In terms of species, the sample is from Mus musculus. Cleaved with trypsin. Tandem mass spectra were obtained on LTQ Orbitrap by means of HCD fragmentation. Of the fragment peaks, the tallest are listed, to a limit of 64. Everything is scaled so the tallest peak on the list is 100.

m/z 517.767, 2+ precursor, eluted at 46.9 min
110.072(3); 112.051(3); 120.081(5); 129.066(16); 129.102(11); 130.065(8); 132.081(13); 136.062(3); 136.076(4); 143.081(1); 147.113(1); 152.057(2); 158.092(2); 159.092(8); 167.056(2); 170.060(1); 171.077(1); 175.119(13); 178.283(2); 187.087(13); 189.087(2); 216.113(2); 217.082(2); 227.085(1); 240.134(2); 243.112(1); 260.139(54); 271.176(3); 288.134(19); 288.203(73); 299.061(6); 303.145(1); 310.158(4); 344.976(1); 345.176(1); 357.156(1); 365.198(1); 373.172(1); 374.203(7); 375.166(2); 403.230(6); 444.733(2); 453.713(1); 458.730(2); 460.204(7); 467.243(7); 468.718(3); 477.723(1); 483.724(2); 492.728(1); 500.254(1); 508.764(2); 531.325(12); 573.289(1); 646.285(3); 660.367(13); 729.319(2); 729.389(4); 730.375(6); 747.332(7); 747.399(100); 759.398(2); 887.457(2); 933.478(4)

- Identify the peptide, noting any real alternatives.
  TWSEKDLR
Assignment confidence: 0.99
Alternative assignments: n/a

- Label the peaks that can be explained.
  y6 (747.40); y2 (288.20); a2 (260.14); b2 (288.13); y5 (660.37); y1 (175.12); y4 (531.33); W immonium (159.09); y6^2 (374.20); int. SEKD (460.20); y7^2 (467.24); b6 (747.33); y6-NH3 (730.38); y3 (403.23); y6-H2O (729.39); y7 (933.48); y2-NH3 (271.18); y7-NH3^2 (458.73); b3 (375.17); b6-H2O (729.32); int. SE (217.08); int. SE-CO (189.09); y1-NH3 (158.09); p-H2O^2 (508.76); int. SEK (345.18); int. EKD (373.17); b3-H2O (357.16); y6-H2O^2 (365.20)

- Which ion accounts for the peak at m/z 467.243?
  You are looking at y7^2 at m/z 467.243, which corresponds to the last 7 residues (WSEKDLR), charge 2+.

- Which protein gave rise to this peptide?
  CUGBP Elav-like family member 1 (Celf1, P28659), residues 26 to 33.

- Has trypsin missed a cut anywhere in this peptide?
  1, on the C-terminal side of K5.